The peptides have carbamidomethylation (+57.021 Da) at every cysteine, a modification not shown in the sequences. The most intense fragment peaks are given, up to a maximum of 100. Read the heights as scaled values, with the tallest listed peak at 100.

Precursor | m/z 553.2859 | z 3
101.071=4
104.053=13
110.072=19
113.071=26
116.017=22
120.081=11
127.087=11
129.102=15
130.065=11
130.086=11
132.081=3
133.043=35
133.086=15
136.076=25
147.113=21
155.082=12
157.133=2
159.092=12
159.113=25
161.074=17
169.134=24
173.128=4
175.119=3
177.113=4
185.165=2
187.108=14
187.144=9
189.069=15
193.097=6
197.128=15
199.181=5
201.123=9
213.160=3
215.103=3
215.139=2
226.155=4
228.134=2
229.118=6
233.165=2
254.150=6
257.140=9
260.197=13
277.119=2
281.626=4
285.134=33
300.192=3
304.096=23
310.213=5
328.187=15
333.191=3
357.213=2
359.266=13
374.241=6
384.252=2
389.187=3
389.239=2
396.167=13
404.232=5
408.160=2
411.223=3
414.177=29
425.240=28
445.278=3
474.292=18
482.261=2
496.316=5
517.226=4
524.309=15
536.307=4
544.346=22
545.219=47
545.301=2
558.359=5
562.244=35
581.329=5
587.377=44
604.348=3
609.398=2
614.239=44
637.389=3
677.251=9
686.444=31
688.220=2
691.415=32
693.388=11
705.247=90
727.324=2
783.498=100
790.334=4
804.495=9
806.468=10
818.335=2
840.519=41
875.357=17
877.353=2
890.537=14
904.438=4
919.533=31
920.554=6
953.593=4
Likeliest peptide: HFEMCLGPVIDVLK
Est. probability: 0.99
Runners-up: none
Monoisotopic mass: 1656.8368 Da
Backbone bonds with an ion: 12 of 13
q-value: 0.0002
Source protein: Protein kinase A regulatory subunit (Tb11.02.2210, Q385V6)
Protein positions: 461-474
Residues whose order the peaks leave open: H1-F2
Matched peaks: y7 783.498, b5 705.247, b4 545.219, y5 587.377, y8 840.519, immonium C(cam) 133.043, b2 285.134, y6 686.444, b3 414.177, internal-PVID 425.240, internal-PV-CO 169.134, y1 147.113, immonium H 110.072, y4 474.292, b7 875.357, internal-PV 197.128, internal-VID 328.187, y1-H2O 129.102, internal-PVIDV 524.309, internal-DV-CO 187.108, b3-H2O 396.167, y2 260.197, y3 359.266, immonium M 104.053, internal-GP 155.082, immonium F 120.081, y1-NH3 130.086, internal-GP-CO 127.087, a2 257.140, internal-ID-CO 201.123, a5 677.251, internal-GPV 254.150, internal-ID 229.118, internal-PVI 310.213, a6 790.334, a4 517.226, internal-PVIDVL 637.389, internal-DV 215.103, internal-VI 213.160, internal-FE 277.119, b6 818.335, internal-VI-CO 185.165, internal-FEM 408.160

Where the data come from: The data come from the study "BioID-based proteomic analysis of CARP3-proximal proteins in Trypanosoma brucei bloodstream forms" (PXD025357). The origin of the sample is Trypanosoma brucei. Conditions of this sample: material: cells; time: bloodstream form. Proteolysis was carried out with trypsin. Instrument: Q Exactive. Processing: isotope clusters collapsed and converted to charge 1; other peaks left as measured.